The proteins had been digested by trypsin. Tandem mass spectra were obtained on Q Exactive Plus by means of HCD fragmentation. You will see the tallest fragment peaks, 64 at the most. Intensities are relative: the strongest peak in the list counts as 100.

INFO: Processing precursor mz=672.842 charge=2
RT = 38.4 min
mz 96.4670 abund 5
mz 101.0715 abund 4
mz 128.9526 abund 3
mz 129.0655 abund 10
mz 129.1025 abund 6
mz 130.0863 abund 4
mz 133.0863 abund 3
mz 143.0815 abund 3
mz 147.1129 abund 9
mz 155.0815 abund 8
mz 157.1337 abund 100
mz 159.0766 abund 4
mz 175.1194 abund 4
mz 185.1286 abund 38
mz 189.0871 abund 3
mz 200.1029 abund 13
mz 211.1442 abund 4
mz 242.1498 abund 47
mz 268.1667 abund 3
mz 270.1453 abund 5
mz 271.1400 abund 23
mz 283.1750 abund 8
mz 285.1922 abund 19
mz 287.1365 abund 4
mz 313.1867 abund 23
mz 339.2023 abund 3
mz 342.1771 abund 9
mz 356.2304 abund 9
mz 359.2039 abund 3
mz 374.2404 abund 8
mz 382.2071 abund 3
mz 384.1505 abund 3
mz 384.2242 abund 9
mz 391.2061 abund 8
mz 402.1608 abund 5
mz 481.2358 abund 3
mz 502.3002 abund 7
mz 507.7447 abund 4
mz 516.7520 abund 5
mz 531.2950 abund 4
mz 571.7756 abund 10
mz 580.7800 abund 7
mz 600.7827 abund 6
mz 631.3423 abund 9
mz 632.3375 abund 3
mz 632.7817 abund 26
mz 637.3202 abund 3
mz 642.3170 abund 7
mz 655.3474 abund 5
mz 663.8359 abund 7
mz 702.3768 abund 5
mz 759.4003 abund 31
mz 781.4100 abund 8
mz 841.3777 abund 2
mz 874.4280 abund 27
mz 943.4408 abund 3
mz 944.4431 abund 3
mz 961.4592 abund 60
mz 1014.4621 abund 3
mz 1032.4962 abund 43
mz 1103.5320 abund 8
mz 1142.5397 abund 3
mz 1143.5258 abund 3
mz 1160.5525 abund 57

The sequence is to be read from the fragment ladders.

The precursor is at m/z 672.842, its charge is 2+, and its neutral mass is 1343.669 Da.

From the C-terminus, the y series, with water plus one proton (19.018) as its origin:
y1 147.1129: +128.0951 = K
y3 374.2404: +227.1275 = a gap, perhaps A + R, or L/I + N, or Q + V
y4 502.3002: +128.0598 = Q
y5 631.3423: +129.0421 = E
y6 702.3768: +71.0345 = A
y7 759.4003: +57.0235 = G
y8 874.4280: +115.0277 = D
y9 961.4592: +87.0312 = S
y10 1032.4962: +71.0370 = A
y11 1103.5320: +71.0358 = A
y12 1160.5525: +57.0205 = G
Mass difference, last y ion to MH+: 184.12 = a gap, perhaps A + L/I

The b series is read from the N-terminus and starts from a proton (1.007):
b2 185.1286: +184.1213 = a gap, perhaps A + L/I
b3 242.1498: +57.0212 = G
b4 313.1867: +71.0369 = A
b5 384.2242: +71.0375 = A

Together the steps give <184.1213>GAASDGAEQ<227.1275>K, with each open stretch written as its mass.

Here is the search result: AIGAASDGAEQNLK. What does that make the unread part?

AI weighs 184.121, for the gap of 184.1213.
NL weighs 227.127, for the gap of 227.1275.
The whole peptide comes to 1343.668 Da, against 1343.669 measured.

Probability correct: 99%
Peak labels:
ion	m/z
Q immonium	101.0715
GA internal	129.0655
y1-H2O	129.1025
y1-NH3	130.0863
AA internal	143.0815
y1	147.1129
a2	157.1337
AS internal	159.0766
b2	185.1286
GAA internal	200.1029
b3	242.1498
a4	285.1922
GAAS internal	287.1365
b4	313.1867
y3-H2O	356.2304
y3	374.2404
b5	384.2242
y9++	481.2358
y4	502.3002
y10-H2O++	507.7447
y10++	516.7520
y12-H2O++	571.7756
y12++	580.7800
y5	631.3423
y13++	637.3202
prec-H2O++	663.8359
y6	702.3768
y7	759.4003
y8	874.4280
y9-H2O	943.4408
y9	961.4592
y10	1032.4962
y11	1103.5320
y12-H2O	1142.5397
y12-NH3	1143.5258
y12	1160.5525